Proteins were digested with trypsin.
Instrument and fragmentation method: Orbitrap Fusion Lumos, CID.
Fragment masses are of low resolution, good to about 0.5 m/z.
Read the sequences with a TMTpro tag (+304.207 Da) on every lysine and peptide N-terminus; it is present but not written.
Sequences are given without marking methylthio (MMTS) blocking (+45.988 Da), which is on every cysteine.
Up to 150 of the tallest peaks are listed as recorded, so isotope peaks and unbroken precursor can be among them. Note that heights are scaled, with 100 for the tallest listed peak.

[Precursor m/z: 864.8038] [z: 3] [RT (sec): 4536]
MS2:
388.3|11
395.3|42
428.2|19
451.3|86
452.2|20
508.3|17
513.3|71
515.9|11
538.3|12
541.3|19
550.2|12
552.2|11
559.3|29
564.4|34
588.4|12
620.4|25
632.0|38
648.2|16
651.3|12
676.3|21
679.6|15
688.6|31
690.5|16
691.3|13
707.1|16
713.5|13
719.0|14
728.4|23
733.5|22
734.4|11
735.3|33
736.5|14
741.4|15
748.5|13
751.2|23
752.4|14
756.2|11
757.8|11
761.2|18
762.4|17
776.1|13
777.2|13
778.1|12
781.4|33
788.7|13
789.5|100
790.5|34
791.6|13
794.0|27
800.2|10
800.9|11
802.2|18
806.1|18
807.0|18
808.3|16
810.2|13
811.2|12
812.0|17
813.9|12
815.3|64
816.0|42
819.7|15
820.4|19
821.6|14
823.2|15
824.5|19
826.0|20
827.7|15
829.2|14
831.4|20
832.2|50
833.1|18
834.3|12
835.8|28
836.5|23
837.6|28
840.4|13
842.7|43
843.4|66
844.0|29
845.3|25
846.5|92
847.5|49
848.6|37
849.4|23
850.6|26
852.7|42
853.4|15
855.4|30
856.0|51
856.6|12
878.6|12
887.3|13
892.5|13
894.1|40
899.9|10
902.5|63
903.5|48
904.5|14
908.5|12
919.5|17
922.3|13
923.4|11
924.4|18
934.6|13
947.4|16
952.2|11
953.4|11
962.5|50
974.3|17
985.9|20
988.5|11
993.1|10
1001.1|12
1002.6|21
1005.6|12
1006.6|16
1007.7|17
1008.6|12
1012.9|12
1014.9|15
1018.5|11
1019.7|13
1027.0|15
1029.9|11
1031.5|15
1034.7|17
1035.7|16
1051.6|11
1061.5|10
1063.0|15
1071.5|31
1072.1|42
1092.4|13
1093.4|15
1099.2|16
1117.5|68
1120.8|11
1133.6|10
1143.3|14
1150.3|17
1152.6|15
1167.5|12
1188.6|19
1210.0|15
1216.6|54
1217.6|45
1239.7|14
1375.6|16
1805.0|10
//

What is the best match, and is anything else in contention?
DMALNIGNEIDAQNPQIK (99%)

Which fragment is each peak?
m/z 395.3: y4^2+
m/z 451.3: y1
m/z 452.2: y1 M+1
m/z 564.4: y2
m/z 632.0: b9^2+
m/z 688.6: b10^2+
m/z 735.3: b4
m/z 781.4: b12^2+
m/z 789.5: y4
m/z 790.5: y4 M+1
m/z 816.0: y12^2+
m/z 831.4: b5-18
m/z 902.5: b14^2+
m/z 962.5: b6
m/z 1031.5: y6
m/z 1071.5: b17^2+
m/z 1133.6: b8
m/z 1217.6: y8
m/z 1375.6: b10

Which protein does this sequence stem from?
Synaptosomal-associated protein 23 (SNAP23, O00161), residues 168 to 185.

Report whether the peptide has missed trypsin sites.
There are none.